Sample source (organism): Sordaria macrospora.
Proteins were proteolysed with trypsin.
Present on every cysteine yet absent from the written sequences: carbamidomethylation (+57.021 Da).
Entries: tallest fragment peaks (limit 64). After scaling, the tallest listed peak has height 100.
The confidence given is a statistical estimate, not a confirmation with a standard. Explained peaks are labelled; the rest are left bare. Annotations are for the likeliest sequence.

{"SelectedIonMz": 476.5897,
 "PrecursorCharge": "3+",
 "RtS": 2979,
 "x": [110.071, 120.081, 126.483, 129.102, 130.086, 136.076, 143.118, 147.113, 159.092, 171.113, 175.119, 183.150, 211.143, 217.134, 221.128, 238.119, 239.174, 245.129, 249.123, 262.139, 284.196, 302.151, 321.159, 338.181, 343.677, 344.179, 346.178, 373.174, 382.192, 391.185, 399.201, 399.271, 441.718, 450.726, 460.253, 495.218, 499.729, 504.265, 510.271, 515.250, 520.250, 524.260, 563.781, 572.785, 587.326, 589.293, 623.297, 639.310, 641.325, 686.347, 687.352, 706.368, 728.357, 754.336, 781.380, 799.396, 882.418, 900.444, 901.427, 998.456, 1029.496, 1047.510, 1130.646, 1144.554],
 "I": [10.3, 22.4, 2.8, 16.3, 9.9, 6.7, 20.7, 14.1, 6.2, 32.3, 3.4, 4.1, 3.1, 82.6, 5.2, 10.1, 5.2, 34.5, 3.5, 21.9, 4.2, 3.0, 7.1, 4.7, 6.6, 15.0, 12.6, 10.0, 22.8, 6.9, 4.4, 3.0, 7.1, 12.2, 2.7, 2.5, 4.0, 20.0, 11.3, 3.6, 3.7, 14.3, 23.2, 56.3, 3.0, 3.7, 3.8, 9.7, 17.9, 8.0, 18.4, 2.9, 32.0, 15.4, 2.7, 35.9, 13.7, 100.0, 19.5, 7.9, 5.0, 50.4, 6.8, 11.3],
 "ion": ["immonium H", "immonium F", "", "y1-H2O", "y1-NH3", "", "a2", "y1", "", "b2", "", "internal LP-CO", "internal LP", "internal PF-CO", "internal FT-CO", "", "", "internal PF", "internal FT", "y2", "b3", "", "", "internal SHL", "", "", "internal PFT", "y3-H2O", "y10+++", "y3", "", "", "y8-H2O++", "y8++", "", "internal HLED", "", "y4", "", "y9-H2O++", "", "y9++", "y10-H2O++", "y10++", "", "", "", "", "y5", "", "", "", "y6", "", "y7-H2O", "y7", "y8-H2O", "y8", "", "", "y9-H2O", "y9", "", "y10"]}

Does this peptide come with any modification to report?
Modifications to report: none.

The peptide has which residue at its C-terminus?
Lysine (K).

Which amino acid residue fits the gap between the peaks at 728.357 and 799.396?
The spacing of 71.039 matches alanine (A), whose residue mass is 71.037.

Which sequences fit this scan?
1. LGLPFTASHLEDK, probability 99%